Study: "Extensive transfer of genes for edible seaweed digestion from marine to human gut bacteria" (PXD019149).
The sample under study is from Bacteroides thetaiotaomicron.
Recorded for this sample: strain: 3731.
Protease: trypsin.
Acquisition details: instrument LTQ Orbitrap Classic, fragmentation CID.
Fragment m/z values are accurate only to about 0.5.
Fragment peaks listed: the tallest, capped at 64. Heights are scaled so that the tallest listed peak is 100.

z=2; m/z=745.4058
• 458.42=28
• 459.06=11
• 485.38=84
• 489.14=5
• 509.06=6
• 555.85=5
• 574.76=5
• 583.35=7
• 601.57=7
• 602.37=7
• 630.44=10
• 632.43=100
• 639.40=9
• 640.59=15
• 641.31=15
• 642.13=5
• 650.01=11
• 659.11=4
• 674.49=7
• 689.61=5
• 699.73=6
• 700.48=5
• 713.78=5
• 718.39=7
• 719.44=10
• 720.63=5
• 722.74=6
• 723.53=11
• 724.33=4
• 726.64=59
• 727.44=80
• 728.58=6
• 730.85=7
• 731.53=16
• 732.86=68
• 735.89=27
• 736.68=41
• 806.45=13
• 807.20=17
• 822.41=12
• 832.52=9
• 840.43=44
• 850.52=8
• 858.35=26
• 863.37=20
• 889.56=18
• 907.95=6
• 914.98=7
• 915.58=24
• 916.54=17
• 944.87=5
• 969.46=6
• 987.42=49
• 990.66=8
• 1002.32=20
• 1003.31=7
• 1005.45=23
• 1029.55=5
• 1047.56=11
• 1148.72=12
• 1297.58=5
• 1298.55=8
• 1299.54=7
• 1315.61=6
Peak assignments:
485.38 y4
632.43 y5
731.53 y6
832.52 y7
889.56 y8
990.66 y9
1047.56 y10
1148.72 y11
639.40 y12++
1005.45 b10
1315.61 b13
1029.55 y10-H2O
583.35 b6-H2O
840.43 b9-H2O
630.44 a7 or y12-H2O++
736.68 precursor-H2O++
First choice: VLETGTGTVFPNVR
Confidence in the match: very high, 99%
Modified residues: none; Theoretical neutral mass: 1488.7936 Da; Mass error: +2.3 ppm; Bonds covered: 10 of 13; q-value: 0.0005; Organism: Bacteroides thetaiotaomicron; Residues the ladder does not order: V1-L2, P11-V13